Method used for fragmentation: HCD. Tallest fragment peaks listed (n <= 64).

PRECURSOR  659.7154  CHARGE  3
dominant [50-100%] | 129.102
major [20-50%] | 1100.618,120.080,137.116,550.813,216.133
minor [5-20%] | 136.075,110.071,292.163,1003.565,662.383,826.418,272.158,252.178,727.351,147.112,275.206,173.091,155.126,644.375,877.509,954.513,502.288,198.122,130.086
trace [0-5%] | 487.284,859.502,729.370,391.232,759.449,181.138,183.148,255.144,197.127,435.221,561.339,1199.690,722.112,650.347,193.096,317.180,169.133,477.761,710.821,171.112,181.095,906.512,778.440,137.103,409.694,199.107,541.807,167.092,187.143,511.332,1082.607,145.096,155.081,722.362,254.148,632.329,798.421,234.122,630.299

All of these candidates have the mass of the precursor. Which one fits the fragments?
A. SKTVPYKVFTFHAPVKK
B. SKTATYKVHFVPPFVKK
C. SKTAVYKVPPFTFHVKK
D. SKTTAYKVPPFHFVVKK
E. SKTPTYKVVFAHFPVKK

Choose C, SKTAVYKVPPFTFHVKK.

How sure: 99%
Peak annotations:
m/z 110.07: H immonium
m/z 120.08: F immonium
m/z 129.10: y(1)-H2O
m/z 130.09: y(1)-NH3
m/z 136.08: Y immonium
m/z 145.10: int(TA-CO)
m/z 147.11: y(1)
m/z 155.08: int(TA-H2O)
m/z 169.13: int(VP-CO)
m/z 171.11: int(AV)
m/z 173.09: int(TA)
m/z 197.13: int(VP)
m/z 198.12: b(2)-H2O
m/z 199.11: b(2)-NH3
m/z 216.13: b(2)
m/z 254.15: int(TAV-H2O)
m/z 272.16: int(TAV)
m/z 275.21: y(2)
m/z 292.16: int(YK)
m/z 317.18: b(3)
m/z 391.23: int(VYK)
m/z 435.22: int(TAVY)
m/z 487.28: b(5)
m/z 502.29: y(8)++
m/z 511.33: y(4)
m/z 541.81: y(9)-H2O++
m/z 550.81: y(9)++
m/z 630.30: int(PFTFH)
m/z 650.35: b(6)
m/z 727.35: int(PPFTFH)
m/z 729.37: int(PFTFHV)
m/z 759.45: y(6)
m/z 778.44: b(7)
m/z 859.50: b(8)-H2O
m/z 877.51: b(8)
m/z 906.51: y(7)
m/z 1003.57: y(8)
m/z 1082.61: y(9)-H2O
m/z 1100.62: y(9)
m/z 1199.69: y(10)